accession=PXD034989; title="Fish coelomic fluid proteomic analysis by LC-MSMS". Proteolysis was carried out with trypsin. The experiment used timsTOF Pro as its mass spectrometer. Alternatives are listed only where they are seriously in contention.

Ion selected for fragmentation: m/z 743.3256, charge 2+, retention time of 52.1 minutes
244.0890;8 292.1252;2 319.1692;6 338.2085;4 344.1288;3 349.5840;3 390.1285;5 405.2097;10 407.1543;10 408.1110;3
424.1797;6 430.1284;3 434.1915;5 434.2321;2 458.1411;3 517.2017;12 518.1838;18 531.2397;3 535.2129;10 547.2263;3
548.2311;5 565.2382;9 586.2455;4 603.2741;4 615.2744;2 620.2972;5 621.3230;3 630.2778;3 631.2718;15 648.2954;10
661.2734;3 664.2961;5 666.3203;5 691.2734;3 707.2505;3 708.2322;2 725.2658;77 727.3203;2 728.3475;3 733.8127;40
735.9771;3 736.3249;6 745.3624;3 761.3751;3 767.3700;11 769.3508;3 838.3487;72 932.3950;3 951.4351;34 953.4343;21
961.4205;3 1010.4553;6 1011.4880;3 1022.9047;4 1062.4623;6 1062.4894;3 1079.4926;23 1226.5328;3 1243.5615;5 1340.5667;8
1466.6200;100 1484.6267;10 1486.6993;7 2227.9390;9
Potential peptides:
1. QDYQLLC[+57.0215]MDGSR, 0.99
PTMs: carbamidomethylation on C7 | Formula: C60H96N18O22S2 | Calculated monoisotopic mass: 1484.6388 Da | Explained intensity: 54% | Bonds covered: 8 of 11 | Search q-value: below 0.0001 | Order not shown by the fragments: Q1-D2, G10-R12
Labelled peaks:
725.2658 y6
838.3487 y7
951.4351 y8
1079.4926 y9
518.1838 b4-NH3
631.2718 b5-NH3
517.2017 b4-H2O
535.2129 b4
405.2097 YQL internal
407.1543 b3
648.2954 b5
565.2382 y5
244.0890 b2
1340.5667 y11-NH3
319.1692 y3
1062.4623 y9-NH3
620.2972 a5
390.1285 b3-NH3
434.1915 y4
547.2263 y5-H2O
630.2778 b5-H2O
707.2505 y6-H2O
531.2397 y9-H2O++
761.3751 b6
708.2322 y6-NH3
292.1252 YQ internal